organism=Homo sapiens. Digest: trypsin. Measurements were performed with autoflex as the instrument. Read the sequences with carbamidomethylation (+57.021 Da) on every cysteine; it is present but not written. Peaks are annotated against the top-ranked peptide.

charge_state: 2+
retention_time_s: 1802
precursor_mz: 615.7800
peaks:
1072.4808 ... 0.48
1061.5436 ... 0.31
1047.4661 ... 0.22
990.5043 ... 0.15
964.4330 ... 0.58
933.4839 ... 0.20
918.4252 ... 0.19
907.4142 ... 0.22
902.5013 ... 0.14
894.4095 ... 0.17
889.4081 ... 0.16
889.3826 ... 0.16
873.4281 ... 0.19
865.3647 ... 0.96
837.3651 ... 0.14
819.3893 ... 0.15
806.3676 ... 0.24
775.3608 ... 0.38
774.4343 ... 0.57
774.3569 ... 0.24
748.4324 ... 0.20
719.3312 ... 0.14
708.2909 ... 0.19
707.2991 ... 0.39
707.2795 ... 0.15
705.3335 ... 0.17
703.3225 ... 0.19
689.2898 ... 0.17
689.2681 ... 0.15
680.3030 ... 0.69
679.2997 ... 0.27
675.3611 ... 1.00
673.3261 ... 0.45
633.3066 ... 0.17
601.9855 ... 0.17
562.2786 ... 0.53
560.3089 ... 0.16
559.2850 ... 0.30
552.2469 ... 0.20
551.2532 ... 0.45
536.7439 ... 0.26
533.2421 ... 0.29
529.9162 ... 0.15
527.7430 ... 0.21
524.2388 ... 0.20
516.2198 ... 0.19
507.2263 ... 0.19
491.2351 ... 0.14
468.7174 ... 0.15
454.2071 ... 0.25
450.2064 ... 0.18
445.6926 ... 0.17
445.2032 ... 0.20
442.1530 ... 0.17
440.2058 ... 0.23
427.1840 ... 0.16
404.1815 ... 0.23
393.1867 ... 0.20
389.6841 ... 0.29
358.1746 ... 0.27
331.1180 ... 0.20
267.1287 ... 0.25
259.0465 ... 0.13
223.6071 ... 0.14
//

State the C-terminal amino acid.
F, phenylalanine.

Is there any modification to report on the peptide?
Nope.

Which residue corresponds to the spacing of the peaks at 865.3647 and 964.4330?
The residue matching the gap of 99.0683 is valine (V), residue mass 99.0684.

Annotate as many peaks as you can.
y(2) +TF at 267.1287, y(6) at 680.3030, y(8) +HT at 918.4252, y(10) +PG at 1072.4808, y(10)(2+) at 536.7439, b(5) at 450.2064, b(6) +T at 551.2532, b(8) +PG at 705.3335, b(9) +C at 865.3647, b(10) +V at 964.4330, b(11)(2+) +T at 533.2421, y(10)-18(2+) at 527.7430, b(11)-18 at 1047.4661, b(11)-18(2+) at 524.2388, a(9) at 837.3651, PGHT internal at 393.1867

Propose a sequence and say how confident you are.
1. ASPGHTPGCVTF (confidence 99%)

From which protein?
Persulfide dioxygenase ETHE1, mitochondrial (ETHE1, O95571), residues 131 to 142.